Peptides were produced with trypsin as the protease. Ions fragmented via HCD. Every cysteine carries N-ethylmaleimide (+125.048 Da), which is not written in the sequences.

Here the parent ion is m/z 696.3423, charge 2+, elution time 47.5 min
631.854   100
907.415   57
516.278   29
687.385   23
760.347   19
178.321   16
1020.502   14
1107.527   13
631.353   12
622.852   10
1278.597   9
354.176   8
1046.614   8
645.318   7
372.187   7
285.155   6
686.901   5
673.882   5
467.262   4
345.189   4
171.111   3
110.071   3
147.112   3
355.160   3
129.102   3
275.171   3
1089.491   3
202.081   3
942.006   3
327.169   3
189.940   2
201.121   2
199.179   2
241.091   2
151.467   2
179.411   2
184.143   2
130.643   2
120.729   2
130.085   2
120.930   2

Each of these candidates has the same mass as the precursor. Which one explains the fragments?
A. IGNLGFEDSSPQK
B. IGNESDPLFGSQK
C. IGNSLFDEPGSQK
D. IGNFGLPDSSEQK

C; IGNSLFDEPGSQK.

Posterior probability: 0.99
Assigned peaks: y1-18 (129.102), y1-17 (130.085), y1 (147.112), b2 (171.111), int SL (201.121), int NS (202.081), y2 (275.171), b3 (285.155), b4-18 (354.176), b4-17 (355.160), b4 (372.187), b5-18 (467.262), y5 (516.278), y6 (645.318), y7 (760.347), y8 (907.415), y9 (1020.502), y10 (1107.527), y12 (1278.597)